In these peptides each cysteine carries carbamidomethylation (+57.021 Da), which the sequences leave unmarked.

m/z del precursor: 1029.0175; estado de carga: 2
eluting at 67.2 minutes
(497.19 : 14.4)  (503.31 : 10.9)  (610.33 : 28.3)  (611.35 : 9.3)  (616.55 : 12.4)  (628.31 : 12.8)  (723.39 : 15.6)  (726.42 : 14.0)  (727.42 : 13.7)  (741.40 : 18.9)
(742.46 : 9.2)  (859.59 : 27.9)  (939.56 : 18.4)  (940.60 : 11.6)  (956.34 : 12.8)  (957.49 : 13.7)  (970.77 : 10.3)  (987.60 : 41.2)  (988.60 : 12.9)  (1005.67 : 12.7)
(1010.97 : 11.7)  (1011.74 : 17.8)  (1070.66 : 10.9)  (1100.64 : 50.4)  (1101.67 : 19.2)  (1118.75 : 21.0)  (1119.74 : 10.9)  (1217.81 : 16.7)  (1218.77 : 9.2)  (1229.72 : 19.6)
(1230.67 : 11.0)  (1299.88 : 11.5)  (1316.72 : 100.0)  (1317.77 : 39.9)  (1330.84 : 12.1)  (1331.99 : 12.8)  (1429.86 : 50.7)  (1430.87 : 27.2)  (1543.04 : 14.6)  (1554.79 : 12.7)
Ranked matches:
* EGAEQIISEIQN[Deamidated]QLQN[Deamidated]LK - 30%
* EGAEQIISEIQN[Deamidated]QLQ[Deamidated]NLK - 25%
* EGAEQIISEIQNQ[Deamidated]LQN[Deamidated]LK - 15%
* EGAEQIISEIQNQ[Deamidated]LQ[Deamidated]NLK - 15%
The fragments leave the site open.
Taxon: Bacillus subtilis
Observed mass: 2056.020 Da
Fragment annotation, assuming the first: 1316.72 y11 | 1429.86 y12 | 1100.64 y9 | 987.60 y8 | 1317.77 y11 M+1 | 610.33 b6-H2O | 859.59 y7 | 1430.87 y12 M+1 | 1229.72 y10 | 1101.67 y9 M+1 | 741.40 b7 | 939.56 b9-H2O | 723.39 b7-H2O | 1543.04 y13 | 497.19 b5-H2O | 726.42 y6-H2O | 957.49 b9 | 988.60 y8 M+1 | 628.31 b6 | 1554.79 b14 | 616.55 y5 | 940.60 b9-H2O M+1 | 1230.67 y10 M+1 | 503.31 y4 | 1070.66 b10 | 742.46 b7 M+1

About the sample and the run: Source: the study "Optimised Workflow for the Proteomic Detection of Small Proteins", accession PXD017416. The sample material stems from Bacillus subtilis subsp. subtilis str. 168. Recorded for this sample: strain: 168 trp+; material: cells (intracellular proteins); extract: Lys-C digest; method: LTQ Orbitrap Elite, CID. Note that fragmentation was by CID. Low-resolution MS/MS; allow 0.5 m/z on fragment masses.